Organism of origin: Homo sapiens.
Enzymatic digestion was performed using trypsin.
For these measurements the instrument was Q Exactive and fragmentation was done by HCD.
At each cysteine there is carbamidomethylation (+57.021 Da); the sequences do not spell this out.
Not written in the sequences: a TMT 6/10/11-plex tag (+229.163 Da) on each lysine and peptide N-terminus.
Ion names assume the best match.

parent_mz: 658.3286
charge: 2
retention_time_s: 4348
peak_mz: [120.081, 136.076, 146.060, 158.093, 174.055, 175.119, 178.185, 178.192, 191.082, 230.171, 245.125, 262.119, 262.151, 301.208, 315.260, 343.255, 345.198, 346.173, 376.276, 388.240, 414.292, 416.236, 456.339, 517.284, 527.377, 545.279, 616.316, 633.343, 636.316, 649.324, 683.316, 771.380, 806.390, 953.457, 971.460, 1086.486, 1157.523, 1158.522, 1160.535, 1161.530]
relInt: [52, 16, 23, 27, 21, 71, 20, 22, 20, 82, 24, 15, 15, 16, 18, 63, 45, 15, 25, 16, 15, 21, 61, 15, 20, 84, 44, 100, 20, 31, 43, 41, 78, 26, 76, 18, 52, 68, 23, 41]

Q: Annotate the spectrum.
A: {"120.081": "imm F", "158.093": "y1-17", "175.119": "y1", "230.171": "cleaved tag", "245.125": "y2-17", "262.119": "AW[Trp->Kynurenin] internal", "262.151": "y2", "345.198": "b1", "346.173": "y3-17", "388.240": "a2", "416.236": "b2", "517.284": "a3", "545.279": "b3", "616.316": "b4", "649.324": "parent-18^2", "683.316": "y5-17", "771.380": "y6", "806.390": "b5", "953.457": "b6", "971.460": "y8"}

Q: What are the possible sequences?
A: DAEAW[Trp->Kynurenin]FTSR
Chance of being right: 90%

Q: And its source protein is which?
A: Keratin, type I cytoskeletal 19 (KRT19, P08727), residues 266 to 274.

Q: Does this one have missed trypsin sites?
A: No missed sites.

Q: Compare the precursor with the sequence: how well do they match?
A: Using the theoretical m/z of 658.3276, one obtains an error of +1.5 ppm.

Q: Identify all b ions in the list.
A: b1, b2, b3, b4, b5 and b6.